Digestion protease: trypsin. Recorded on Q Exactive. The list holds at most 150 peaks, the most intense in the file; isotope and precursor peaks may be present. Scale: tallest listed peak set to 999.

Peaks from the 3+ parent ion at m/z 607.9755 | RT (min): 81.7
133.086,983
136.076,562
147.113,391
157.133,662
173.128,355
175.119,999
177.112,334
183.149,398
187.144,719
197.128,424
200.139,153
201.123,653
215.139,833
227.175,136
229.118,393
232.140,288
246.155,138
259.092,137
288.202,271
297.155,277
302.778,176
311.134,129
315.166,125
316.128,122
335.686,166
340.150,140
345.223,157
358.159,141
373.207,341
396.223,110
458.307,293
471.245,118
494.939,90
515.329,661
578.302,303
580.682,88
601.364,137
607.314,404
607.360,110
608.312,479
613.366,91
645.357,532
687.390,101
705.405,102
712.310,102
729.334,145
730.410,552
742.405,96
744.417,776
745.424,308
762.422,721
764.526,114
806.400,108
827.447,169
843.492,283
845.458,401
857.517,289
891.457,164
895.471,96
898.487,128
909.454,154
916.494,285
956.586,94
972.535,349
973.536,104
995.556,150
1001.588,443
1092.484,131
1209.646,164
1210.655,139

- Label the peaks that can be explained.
  175.119 → y1
232.140 → y2
345.223 → y3
458.307 → y4
515.329 → y5
705.405 → y6
762.422 → y7
909.454 → y8
729.334 → b7
373.207 → y7-NH3 2+
845.458 → y8-CH4SO
916.494 → y9-CH4SO
712.310 → b7-NH3

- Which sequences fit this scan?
  LGNGVQC[+57.0215]LAM[+15.9949]GW[+3.9949]GLLGR, 0.90

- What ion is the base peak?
  The ion y1 gives the peak at m/z 175.119; it corresponds to the last residue (R), charge 1+.